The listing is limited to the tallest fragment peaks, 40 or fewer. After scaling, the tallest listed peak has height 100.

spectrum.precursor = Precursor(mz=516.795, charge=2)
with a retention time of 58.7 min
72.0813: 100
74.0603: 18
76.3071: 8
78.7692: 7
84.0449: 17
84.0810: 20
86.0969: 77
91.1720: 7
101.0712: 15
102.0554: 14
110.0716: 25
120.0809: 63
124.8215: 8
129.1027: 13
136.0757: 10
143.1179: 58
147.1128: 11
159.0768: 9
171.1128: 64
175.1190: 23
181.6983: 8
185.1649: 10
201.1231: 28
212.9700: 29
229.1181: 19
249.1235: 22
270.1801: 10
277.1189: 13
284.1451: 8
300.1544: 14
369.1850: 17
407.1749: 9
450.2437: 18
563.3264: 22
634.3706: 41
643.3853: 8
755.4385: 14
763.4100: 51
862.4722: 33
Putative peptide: AVVEALFQR
Conf.: 99%
Also possible: none
Mods: none
Molecular formula: C47H77N13O13
Explained intensity: 71%
Backbone bonds with an ion: 6 of 8
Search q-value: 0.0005
From protein: Nuclear pore complex protein (NUP107, E1BDU0)
Taxon: Bos taurus
Labelled peaks:
V immonium 72.0813
E-H2O immonium 84.0449
L/I immonium 86.0969
Q immonium 101.0712
E immonium 102.0554
F immonium 120.0809
a2 143.1179
b2 171.1128
y1 175.1190
int VE-CO 201.1231
int VE 229.1181
b3 270.1801
int VEA 300.1544
y3 450.2437
y4 563.3264
y5 634.3706
y6 763.4100
y7 862.4722

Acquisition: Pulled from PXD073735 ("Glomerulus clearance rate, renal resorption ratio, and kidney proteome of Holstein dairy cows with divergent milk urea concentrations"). Species sampled: Bos taurus. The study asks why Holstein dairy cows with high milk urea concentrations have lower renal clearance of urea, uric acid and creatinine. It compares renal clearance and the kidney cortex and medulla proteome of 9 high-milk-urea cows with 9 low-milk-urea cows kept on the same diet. Conditions of this sample: strain: German Holstein; material: kidney cortex and medulla; medium: total mixed ration, 15% crude protein. Protein cleavage by trypsin. MS used: Q Exactive HF.